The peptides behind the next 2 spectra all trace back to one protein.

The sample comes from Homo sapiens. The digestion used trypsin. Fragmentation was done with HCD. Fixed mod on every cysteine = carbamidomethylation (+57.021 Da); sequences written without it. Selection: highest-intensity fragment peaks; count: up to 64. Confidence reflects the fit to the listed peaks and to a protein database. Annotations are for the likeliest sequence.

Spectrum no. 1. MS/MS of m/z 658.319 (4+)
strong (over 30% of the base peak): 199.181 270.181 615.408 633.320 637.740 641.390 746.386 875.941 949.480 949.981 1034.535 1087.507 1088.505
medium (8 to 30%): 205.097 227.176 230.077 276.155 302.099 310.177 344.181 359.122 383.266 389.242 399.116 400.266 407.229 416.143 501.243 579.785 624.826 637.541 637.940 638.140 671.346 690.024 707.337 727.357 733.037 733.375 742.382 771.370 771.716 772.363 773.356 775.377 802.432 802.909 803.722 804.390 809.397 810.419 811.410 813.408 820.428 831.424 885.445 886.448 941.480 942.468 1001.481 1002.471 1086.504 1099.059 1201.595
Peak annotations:
310.177: y2
407.229: y3
707.337: y6
820.428: y7
746.386: y12++
810.419: y13++
875.941: y14++
949.480: y15++
633.320: y15+++
1034.535: y17++
690.024: y17+++
1099.059: y18++
733.037: y18+++
771.370: y19+++
809.397: y20+++
205.097: b2
302.099: int. DEG
359.122: int. NDE
416.143: int. NDEG
733.375: y18+++ 13C
949.981: y15++ 13C
Matches:
- GFNDEGIFMQHQRIHIGENPYK - 0.99

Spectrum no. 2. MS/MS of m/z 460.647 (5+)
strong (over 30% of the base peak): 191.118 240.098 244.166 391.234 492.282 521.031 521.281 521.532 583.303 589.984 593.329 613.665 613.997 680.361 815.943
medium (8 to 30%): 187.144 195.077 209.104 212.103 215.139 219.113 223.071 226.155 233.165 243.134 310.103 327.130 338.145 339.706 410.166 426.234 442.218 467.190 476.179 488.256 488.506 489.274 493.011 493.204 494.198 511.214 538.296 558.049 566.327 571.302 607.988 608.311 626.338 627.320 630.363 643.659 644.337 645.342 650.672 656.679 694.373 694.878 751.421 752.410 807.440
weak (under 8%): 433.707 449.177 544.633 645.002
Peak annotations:
489.274: y4
626.338: y5
566.327: y9++
630.363: y10++
694.878: y11++
751.421: y12++
815.943: y13++
589.984: y14+++
613.665: y15+++
656.679: y16+++
694.373: y17+++
219.113: b2
191.118: a2
338.145: int. EAH
467.190: int. EAHE
613.997: y15+++ 13C
Matches:
- AFLEAHELEQHRVIHERGK - 0.99

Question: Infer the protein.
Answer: Zinc finger protein 629 (ZNF629, Q9UEG4).

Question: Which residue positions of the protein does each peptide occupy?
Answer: AFLEAHELEQHRVIHERGK (522-540), GFNDEGIFMQHQRIHIGENPYK (577-598).

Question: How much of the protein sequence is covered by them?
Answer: Covered: 41 of 869 residues = 5%.